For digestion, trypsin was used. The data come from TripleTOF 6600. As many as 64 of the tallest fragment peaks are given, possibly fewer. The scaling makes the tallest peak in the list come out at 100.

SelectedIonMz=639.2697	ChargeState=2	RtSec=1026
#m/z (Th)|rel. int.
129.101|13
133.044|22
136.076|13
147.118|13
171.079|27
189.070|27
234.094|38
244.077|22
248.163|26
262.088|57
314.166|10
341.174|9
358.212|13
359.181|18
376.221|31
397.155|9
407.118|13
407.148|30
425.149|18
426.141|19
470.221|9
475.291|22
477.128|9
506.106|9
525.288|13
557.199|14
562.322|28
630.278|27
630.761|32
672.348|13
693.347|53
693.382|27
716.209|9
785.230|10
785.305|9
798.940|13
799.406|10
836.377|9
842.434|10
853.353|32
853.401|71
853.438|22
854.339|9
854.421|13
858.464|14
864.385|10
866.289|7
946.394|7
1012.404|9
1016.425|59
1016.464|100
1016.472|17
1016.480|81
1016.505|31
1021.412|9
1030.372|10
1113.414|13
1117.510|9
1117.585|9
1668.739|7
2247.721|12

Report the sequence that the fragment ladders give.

Precursor m/z 639.2697, charge 2+, neutral mass 1276.525 Da.

y ladder as read from the C-terminus, with water plus a proton (19.018) as the base:
y1 147.118: +128.100 = K
y2 248.163: +101.045 = T
y3 376.221: +128.058 = Q
y4 475.291: +99.070 = V
y5 562.322: +87.031 = S
y7 853.401: +291.079 = a gap consistent with C(+57.02) + M
y8 1016.464: +163.063 = Y
y9 1117.510: +101.046 = T
End of the y ladder to MH+: 160.02 = C(+57.02)

Here is the b series, read from the N-terminus and starting from a proton (1.007):
b2 262.088: +261.081 = a gap consistent with C(+57.02) + T, or M(+15.99) + N
b3 425.149: +163.061 = Y
b? 1030.372: +605.223 = a gap, not read here
MH+ less water exceeds the last b ion by 229.15, corresponding to a gap consistent with K + T

Result: C[Carbamidomethyl]TY(291.079 Da)SVQTK, incomplete where a mass is shown.

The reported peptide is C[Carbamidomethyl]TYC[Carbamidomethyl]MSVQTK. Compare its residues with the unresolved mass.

291.079 Da is C[Carbamidomethyl]M, whose residues add up to 291.071.
Peptide mass: 1276.525 Da (calculated).

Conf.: 0.99
Fragment assignments: 147.118 [y1] | 248.163 [y2] | 376.221 [y3] | 475.291 [y4] | 562.322 [y5] | 853.401 [y7] | 1016.464 [y8] | 1117.510 [y9] | 262.088 [b2] | 425.149 [b3] | 1030.372 [b8] | 129.101 [y1-H2O] | 358.212 [y3-H2O] | 836.377 [y7-NH3] | 244.077 [b2-H2O] | 407.148 [b3-H2O] | 1113.414 [b9-H2O] | 133.044 [a1] | 234.094 [a2] | 397.155 [a3] | 630.278 [p-H2O++] | 630.761 [p-NH3++] | 136.076 [immonium Y]